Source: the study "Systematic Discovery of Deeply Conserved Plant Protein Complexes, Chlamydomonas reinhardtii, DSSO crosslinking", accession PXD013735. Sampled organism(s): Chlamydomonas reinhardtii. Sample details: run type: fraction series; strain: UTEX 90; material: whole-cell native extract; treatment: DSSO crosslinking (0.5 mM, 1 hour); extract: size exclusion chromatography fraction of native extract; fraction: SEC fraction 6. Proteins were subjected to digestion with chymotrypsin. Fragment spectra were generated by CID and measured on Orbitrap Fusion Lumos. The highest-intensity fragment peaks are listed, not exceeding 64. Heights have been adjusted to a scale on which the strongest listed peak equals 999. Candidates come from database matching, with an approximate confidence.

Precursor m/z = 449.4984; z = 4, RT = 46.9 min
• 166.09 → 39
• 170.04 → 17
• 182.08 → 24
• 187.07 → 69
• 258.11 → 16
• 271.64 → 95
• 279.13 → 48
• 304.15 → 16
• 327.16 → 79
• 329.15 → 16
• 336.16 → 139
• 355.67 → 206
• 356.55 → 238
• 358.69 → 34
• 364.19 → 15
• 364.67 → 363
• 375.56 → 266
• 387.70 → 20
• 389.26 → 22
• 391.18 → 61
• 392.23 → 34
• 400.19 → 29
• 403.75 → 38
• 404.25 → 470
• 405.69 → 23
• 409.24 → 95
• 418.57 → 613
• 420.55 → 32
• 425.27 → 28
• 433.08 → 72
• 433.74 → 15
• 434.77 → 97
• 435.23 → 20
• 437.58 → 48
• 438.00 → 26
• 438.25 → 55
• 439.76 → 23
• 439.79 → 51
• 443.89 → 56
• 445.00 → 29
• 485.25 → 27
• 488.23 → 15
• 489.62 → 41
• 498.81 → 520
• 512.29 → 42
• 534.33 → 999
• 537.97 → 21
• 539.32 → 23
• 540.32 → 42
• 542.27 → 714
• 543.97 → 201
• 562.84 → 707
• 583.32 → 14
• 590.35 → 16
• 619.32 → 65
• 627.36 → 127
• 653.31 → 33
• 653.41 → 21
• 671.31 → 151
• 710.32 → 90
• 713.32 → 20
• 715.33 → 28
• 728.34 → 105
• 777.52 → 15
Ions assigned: y1 166.09; y2 329.15; y3 485.25; y4 542.27; y4²⁺ 271.64; y5 671.31; y5²⁺ 336.16; y6 728.34; y6²⁺ 364.67; y7²⁺ 400.19; b8²⁺ 425.27; b9²⁺ 498.81; b10²⁺ 534.33; b10³⁺ 356.55; b11²⁺ 562.84; b11³⁺ 375.56; b12²⁺ 627.36; b12³⁺ 418.57; b13³⁺ 437.58; b14³⁺ 489.62; b15³⁺ 543.97; y5-H2O 653.31; y5-H2O²⁺ 327.16; y6-H2O 710.32; y6-H2O²⁺ 355.67; y7-H2O²⁺ 391.18; p-H2O⁴⁺ 445.00; internal GE 187.07; internal AGE 258.11
Candidates:
* AVVRVRPAFAGEGRYF | 99%
Monoisotopic mass: 1793.9689 Da; Mass error: -2.5 ppm; Share of listed intensity explained: 79%; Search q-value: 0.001